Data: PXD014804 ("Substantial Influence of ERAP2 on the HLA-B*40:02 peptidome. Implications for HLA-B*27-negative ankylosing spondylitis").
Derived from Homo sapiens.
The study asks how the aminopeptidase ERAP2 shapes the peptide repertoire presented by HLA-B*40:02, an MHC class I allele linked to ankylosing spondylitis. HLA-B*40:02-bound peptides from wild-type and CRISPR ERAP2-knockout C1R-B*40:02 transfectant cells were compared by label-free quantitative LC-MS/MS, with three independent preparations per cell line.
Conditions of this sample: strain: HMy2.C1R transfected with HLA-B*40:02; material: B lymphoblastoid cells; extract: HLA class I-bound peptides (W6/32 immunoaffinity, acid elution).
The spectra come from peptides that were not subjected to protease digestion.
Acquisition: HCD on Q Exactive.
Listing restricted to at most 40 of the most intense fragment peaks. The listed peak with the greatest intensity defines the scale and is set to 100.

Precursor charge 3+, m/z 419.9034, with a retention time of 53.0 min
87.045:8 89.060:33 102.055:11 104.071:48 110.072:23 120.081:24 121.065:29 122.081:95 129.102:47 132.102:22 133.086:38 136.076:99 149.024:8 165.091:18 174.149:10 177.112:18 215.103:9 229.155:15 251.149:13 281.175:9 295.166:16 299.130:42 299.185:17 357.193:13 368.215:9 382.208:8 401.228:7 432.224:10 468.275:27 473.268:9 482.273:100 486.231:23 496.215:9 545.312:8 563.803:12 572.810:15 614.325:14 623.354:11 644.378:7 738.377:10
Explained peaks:
- imm(E), 102.06
- imm(H), 110.07
- y1, 132.10
- imm(Y), 136.08
- y2, 295.17
- y3, 432.22
- b8-H2O++, 473.27
- b8++, 482.27
- b4, 486.23
- y4, 545.31
- b9++, 563.80
- b5, 614.33
- y5, 644.38
Proposed sequence: REAEKVLHYL (confident)
Error: +0.5 ppm | Bond coverage: 6 of 9 | Taxon: Homo sapiens | Observed mass: 1256.688 Da | Residues whose order the peaks leave open: R1-E4